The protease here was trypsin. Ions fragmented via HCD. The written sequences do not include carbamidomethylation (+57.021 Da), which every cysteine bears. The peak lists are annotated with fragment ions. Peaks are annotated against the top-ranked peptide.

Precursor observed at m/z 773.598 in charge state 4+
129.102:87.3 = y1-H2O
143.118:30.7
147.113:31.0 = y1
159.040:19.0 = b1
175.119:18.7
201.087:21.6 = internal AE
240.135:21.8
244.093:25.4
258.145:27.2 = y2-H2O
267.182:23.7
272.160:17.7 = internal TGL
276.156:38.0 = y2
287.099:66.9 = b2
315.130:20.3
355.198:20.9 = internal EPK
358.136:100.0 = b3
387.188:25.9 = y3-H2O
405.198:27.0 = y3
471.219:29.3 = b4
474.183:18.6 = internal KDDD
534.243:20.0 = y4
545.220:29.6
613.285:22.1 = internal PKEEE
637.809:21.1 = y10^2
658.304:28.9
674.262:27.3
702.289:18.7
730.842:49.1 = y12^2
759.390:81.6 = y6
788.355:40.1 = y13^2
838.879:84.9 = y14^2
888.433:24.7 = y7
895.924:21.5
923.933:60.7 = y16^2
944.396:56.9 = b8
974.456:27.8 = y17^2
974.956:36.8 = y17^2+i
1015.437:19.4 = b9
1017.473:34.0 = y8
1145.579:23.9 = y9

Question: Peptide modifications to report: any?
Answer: Yes. Mods: carbamylation on the N-terminus.

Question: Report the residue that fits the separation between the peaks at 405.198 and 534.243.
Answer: Delta = 129.045; match: glutamate (E) (residue mass 129.043).

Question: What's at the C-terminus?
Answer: Lysine (K).

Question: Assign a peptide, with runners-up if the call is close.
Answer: [+43.0058]-DQALKDDDAETGLTDGEEKEEPKEEEK
How sure: very high

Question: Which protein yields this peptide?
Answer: Synaptotagmin-1 (SYT1, P21579), residues 116 to 142.

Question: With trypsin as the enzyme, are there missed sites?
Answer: The missed-cleavage count is 3, with no cut after K5, K19 and K23.